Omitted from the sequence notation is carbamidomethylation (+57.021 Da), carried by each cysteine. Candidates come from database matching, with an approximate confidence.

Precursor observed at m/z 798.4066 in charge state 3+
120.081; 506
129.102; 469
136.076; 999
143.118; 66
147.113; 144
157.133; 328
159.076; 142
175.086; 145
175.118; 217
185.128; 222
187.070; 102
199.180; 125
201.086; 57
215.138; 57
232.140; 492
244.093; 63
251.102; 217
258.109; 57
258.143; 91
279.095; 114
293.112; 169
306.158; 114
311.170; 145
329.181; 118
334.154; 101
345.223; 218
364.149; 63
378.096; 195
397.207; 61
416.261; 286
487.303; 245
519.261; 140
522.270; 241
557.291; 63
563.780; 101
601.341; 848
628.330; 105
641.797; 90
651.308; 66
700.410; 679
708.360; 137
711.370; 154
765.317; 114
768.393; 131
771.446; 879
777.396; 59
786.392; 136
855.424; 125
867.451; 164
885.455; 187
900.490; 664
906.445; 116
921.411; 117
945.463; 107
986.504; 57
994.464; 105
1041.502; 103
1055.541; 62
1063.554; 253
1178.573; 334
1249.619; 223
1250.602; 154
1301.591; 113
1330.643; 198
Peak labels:
y_1+: 175.12
y_2+: 232.14
y_3+: 345.22
y_4+: 416.26
y_5+: 487.30
y_6+: 601.34
y_7+: 700.41
y_8+: 771.45
y_9+: 900.49
y_10+: 1063.55
y_11+: 1178.57
y_12+: 1249.62
b_2+: 185.13
b_4+: 329.18
b_6+: 557.29
b_7+: 628.33
b_9+: 786.39
b_10+: 885.46
b_11+: 986.50
b_15+: 1330.64
b_4-H2O+: 311.17
b_8-H2O+: 711.37
b_9-H2O+: 768.39
b_10-H2O+: 867.45
b_12-H2O+: 1055.54
a_2+: 157.13
internal TG: 159.08
internal DA: 187.07
internal EA: 201.09
internal DY-CO: 251.10
internal AAD: 258.11
internal IGS: 258.14
internal DY: 279.10
internal YE: 293.11
internal YEA: 364.15
immonium Y: 136.08
Peptide call: AIGSIDATGVTSAADYEAVNAAIGR (near certain, 99%)
Modifications: none | Formula: C101H165N29O38 | Error: +4.6 ppm | Explained intensity: 71% | Backbone bonds with an ion: 19 of 24 | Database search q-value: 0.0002

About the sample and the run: Proteins were digested with trypsin. Fragmentation | HCD.